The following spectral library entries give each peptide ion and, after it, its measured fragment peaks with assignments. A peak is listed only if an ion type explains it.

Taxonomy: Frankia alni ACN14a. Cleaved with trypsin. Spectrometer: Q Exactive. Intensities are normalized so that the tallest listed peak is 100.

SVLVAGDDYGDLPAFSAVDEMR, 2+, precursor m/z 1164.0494
(171.112 2) (int(VA))
(175.119 7) (y1)
(185.165 7) (int(VL-CO))
(187.108 29) (b2)
(213.160 9) (int(VL))
(240.134 4) (int(SAV-H2O))
(258.144 3) (int(SAV))
(282.181 4) (b3-H2O)
(284.196 3) (int(LVA))
(300.191 58) (b3)
(306.159 11) (y2)
(343.161 3) (int(VAGD))
(359.119 5) (int(AGDD))
(371.266 5) (a4)
(381.250 4) (b4-H2O)
(399.260 17) (b4)
(435.202 18) (y3)
(442.302 3) (a5)
(451.146 2) (int(GDDY))
(452.286 5) (b5-H2O)
(470.298 6) (b5)
(550.228 12) (y4)
(649.300 6) (y5)
(720.335 9) (y6)
(739.363 2) (b8-H2O)
(757.378 2) (b8)
(807.365 21) (y7)
(920.429 2) (b9)
(954.434 12) (y8)
(1025.470 6) (y9)
(1092.484 3) (b11)
(1104.511 3) (y10-H2O)
(1105.506 3) (y10-NH3)
(1122.525 100) (y10)
(1235.609 35) (y11)
(1350.638 9) (y12)
(1407.657 30) (y13)
(1570.724 17) (y14)
(1685.751 11) (y15)
(1800.785 6) (y16)
(1857.810 24) (y17)
(1928.828 22) (y18)
(2027.912 3) (y19)
ID confidence: 0.99